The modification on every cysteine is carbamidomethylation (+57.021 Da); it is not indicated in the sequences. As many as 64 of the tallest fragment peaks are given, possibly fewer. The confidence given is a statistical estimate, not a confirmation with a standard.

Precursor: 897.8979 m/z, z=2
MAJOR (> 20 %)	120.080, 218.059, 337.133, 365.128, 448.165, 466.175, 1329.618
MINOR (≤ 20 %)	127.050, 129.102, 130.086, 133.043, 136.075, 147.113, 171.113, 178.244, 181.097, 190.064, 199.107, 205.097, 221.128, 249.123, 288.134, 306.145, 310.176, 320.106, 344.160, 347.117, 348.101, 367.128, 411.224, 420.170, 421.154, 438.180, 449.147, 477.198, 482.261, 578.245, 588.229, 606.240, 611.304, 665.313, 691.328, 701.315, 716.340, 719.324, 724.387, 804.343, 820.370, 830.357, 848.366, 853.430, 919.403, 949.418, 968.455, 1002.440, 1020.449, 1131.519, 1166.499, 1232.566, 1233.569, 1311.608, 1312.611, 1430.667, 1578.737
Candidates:
1) CGFTPTYDELEATYK (confidence 0.99)
Modified residues: only the fixed ones
Chemical formula: C80H115N17O28S
Calculated mass: 1793.7818 Da
Error: -0.3 ppm
Bond coverage: 13 of 14
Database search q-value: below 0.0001
Neutral mass: 1793.781 Da
Ion assignments:
| m/z | ion |
|---|---|
| 365.128 | b3 |
| 1329.618 | y11 |
| 218.059 | b2 |
| 120.080 | imm F |
| 337.133 | a3 |
| 448.165 | b4-H2O |
| 466.175 | b4 |
| 482.261 | y4 |
| 1131.519 | y9 |
| 1430.667 | y12 |
| 968.455 | y8 |
| 249.123 | FT internal |
| 477.198 | PTYD internal |
| 611.304 | y5 |
| 133.043 | a1 |
| 853.430 | y7 |
| 665.313 | y11++ |
| 1232.566 | y10 |
| 1233.569 | y10 isotope |
| 606.240 | PTYDE internal |
| 310.176 | y2 |
| 724.387 | y6 |
| 411.224 | y3 |
| 1312.611 | y11-H2O isotope |
| 190.064 | a2 |
| 136.075 | imm Y |
| 129.102 | y1-H2O |
| 1311.608 | y11-H2O |
| 438.180 | a4 |
| 719.324 | PTYDEL internal |
| 199.107 | TP internal |
| 147.113 | y1 |
| 306.145 | GFT internal |
| 171.113 | TP-CO internal |
| 221.128 | FT-CO internal |
| 347.117 | b3-H2O |
| 181.097 | TP-H2O internal |
| 288.134 | GFT-H2O internal |
| 205.097 | GF internal |
| 130.086 | y1-NH3 |

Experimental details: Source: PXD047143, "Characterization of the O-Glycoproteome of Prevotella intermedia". The sample derives from Prevotella intermedia ATCC 25611 = DSM 20706. Experimental condition: strain: ATCC 25611. Digestion was done with trypsin. Acquired on Orbitrap Fusion Lumos.